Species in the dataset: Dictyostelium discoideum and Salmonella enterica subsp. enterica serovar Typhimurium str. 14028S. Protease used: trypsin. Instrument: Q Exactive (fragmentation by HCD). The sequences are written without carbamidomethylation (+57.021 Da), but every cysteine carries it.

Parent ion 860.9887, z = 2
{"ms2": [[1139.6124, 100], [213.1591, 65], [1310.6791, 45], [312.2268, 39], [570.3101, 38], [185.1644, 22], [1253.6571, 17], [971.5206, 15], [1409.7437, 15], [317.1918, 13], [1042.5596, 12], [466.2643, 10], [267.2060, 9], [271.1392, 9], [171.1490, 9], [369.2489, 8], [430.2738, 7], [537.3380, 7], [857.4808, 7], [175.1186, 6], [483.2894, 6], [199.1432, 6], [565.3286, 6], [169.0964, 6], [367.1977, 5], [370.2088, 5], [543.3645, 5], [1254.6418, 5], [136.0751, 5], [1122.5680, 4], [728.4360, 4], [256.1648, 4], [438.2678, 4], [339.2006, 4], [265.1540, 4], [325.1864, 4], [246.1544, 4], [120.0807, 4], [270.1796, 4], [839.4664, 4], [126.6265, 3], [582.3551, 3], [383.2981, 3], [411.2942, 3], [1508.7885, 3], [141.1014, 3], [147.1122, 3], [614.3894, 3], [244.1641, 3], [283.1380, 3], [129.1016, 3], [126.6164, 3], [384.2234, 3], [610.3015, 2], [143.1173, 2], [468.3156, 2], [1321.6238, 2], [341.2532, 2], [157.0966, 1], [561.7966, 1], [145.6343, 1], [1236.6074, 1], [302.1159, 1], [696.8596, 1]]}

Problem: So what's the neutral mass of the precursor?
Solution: 1719.963 Da, i.e. (m/z − 1.00728) × 2.

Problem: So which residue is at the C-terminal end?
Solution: R (arginine).

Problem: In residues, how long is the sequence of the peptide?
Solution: Residue count: 17.

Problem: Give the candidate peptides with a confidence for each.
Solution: {"VLVVGNPANT(+27.99)NALIAAR": "90%"}

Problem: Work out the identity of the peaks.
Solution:
mz,ion
129.1016,VG-CO internal
141.1014,PA-CO internal
157.0966,VG internal
169.0964,PA internal
171.1490,VV-CO internal
175.1186,y1
185.1644,a2
199.1432,VV internal
213.1591,b2
246.1544,y2
256.1648,VVG internal
271.1392,VGN internal
283.1380,NPA internal
312.2268,b3
317.1918,y3
369.2489,LVVG internal
370.2088,VVGN internal
383.2981,a4
411.2942,b4
430.2738,y4
468.3156,b5
543.3645,y5
561.7966,y11-NH3^2+
565.3286,b6-NH3
570.3101,y11^2+
582.3551,b6
614.3894,y6
696.8596,y14-NH3^2+
728.4360,y7
839.4664,y8-H2O
857.4808,y8
971.5206,y9
1042.5596,y10
1139.6124,y11
1253.6571,y12
1310.6791,y13
1409.7437,y14

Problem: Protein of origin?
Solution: Probable malate dehydrogenase 2, mitochondrial (mdhB, Q54D04, Dictyostelium discoideum), residues 147 to 163.

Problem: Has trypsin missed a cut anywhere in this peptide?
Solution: None were missed.